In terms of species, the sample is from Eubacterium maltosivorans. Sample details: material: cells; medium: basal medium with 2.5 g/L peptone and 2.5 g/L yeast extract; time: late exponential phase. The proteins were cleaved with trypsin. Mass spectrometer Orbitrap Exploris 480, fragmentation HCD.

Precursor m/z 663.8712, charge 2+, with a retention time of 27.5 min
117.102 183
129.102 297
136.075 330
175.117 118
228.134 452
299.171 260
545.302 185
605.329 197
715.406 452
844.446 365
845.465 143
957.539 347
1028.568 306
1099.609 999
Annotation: 175.117 y(1)+, 228.134 b(2)+, 299.171 b(3)+, 545.302 y(5)+, 605.329 y(12)-H2O++, 715.406 y(7)+, 844.446 y(8)+, 957.539 y(9)+, 1028.568 y(10)+, 1099.609 y(11)+
Match: VQAALEGIAEAVR (99%)
Mods: none; Molecular formula: C57H99N17O19; Calculated monoisotopic mass: 1325.7303 Da; Share of listed intensity explained: 79%; Backbone bonds with an ion: 7 of 12; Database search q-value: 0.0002; Protein: Proline--tRNA ligase (proS, A0A4P9CCC4); Residues: 373-385; Precursor neutral mass: 1325.728 Da; Order not shown by the fragments: V1-Q2, G7-I8, A9-V12